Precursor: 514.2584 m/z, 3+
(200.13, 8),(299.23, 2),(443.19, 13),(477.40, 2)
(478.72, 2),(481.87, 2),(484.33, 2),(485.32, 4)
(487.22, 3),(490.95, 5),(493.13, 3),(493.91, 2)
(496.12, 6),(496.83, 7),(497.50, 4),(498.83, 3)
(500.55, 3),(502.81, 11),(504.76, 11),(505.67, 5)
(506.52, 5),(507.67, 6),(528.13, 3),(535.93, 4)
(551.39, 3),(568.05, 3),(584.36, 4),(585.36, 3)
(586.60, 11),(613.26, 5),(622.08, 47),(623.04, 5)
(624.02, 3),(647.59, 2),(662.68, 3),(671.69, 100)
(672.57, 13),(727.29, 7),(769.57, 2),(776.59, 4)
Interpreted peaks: {"y7": 769.57, "y10²⁺": 535.93, "y11²⁺": 586.60, "y12²⁺": 622.08, "y13²⁺": 671.69, "b2": 200.13, "b3": 299.23, "b13²⁺": 647.59, "a5": 443.19}
Sequence: AQVATATEPSHEATK [99%]
Modifications: none | Molecular formula: C64H105N19O25 | Matched intensity: 57% | Species: Selaginella moellendorffii | Order not fixed by the main ion series: A1-Q2, A6-E8, P9-A13, T14-K15

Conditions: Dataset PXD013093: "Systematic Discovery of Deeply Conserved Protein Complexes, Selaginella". Sample from Selaginella moellendorffii. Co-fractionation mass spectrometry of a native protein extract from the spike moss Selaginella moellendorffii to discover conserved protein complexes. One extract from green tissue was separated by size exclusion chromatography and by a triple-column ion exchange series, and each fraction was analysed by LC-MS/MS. Recorded for this sample: run type: fraction series; material: green tissue; extract: native protein extract, size exclusion chromatography; fraction: SEC fraction 23. The sample was digested using trypsin. MS/MS acquired on Orbitrap Fusion Lumos. Expect fragment mass errors of up to 0.5 m/z.